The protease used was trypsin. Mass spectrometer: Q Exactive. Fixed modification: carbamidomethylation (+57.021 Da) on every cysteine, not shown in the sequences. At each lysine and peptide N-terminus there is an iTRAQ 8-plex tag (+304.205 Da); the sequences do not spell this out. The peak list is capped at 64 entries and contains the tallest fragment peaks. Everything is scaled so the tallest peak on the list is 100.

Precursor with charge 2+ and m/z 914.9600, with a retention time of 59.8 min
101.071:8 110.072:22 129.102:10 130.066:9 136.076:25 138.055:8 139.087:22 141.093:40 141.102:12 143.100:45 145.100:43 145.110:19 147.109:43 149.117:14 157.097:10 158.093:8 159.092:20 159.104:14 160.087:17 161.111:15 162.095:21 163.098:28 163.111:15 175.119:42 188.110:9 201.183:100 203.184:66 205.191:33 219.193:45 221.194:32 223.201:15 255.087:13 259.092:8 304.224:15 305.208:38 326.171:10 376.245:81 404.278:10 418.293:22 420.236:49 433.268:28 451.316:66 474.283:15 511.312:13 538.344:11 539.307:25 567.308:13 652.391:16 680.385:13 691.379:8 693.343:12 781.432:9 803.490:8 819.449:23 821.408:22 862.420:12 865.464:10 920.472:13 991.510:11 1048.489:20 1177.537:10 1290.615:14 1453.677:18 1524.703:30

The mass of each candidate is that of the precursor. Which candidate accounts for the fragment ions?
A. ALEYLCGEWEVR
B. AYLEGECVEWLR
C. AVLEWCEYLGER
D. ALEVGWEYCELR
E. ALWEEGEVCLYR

B - AYLEGECVEWLR. b and y ions matched: 5 for A, 11 for B, 3 for C, 3 for D and 3 for E.

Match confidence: very high
Annotation: {"imm. Y": 136.076, "y1-NH3": 158.093, "imm. W": 159.092, "y1": 175.119, "b1": 376.245, "y3": 474.283, "a2": 511.312, "b2": 539.307, "b3": 652.391, "b4": 781.432, "y6": 862.420, "y8": 1048.489, "y9": 1177.537, "y10": 1290.615, "y11": 1453.677}